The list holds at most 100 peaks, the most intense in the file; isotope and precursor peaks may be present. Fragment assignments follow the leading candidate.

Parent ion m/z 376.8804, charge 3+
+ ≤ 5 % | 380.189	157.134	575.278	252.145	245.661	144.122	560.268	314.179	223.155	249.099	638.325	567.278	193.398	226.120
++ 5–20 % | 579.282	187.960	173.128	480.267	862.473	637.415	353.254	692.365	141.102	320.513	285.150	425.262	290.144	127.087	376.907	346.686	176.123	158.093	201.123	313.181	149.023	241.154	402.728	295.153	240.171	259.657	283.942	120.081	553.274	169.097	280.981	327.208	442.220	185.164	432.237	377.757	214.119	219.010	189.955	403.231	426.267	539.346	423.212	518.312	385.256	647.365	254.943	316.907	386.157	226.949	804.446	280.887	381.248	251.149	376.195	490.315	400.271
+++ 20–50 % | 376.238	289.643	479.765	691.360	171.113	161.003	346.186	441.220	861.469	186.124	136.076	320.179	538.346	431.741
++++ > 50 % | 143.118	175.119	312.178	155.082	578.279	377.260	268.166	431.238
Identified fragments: 175.12 (y1 +R) | 312.18 (y2 +H) | 441.22 (y3 +E) | 578.28 (y4 +H) | 289.64 (y4^2) | 691.36 (y5 +L) | 346.19 (y5^2) | 804.45 (y6 +L) | 402.73 (y6^2) | 861.47 (y7 +G) | 431.24 (y7^2) | 479.77 (y8^2 +P) | 320.18 (y8^3) | 171.11 (b2 +VA) | 268.17 (b3 +P) | 158.09 (y1-NH3) | 295.15 (y2-NH3) | 423.21 (y3-H2O) | 560.27 (y4-H2O) | 143.12 (a2) | 240.17 (a3) | 127.09 (int PG-CO) | 141.10 (int AP-CO) | 155.08 (int PG) | 169.10 (int AP) | 223.16 (int LH-CO) | 226.12 (int APG) | 251.15 (int LH) | 381.25 (int PGLL) | 518.31 (int PGLLH) | 144.12 (a2 13C) | 176.12 (y1 13C) | 290.14 (y4^2 13C) | 313.18 (y2 13C) | 320.51 (y8^3 13C) | 346.69 (y5^2 13C) | 403.23 (y6^2 13C) | 431.74 (y7^2 13C) | 442.22 (y3 13C) | 480.27 (y8^2 13C) | 579.28 (y4 13C) | 692.37 (y5 13C) | 862.47 (y7 13C)
Peptide: VAPGLLHEHR
Posterior probability: 99%
Mods: none | Mass error: -0.5 ppm | Intensity explained: 66% | Bonds covered: 8 of 9 | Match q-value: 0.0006 | Protein: Dynein heavy chain, cytoplasmic (PTSG_06350, F2UCN3) | Protein positions: 3801-3810 | Neutral mass: 1127.619 Da

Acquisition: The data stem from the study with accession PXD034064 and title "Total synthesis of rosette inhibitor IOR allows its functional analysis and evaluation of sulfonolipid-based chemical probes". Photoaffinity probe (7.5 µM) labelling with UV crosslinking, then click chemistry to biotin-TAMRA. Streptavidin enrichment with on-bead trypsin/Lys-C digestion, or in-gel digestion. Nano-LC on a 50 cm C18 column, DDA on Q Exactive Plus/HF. Protein cleavage by trypsin.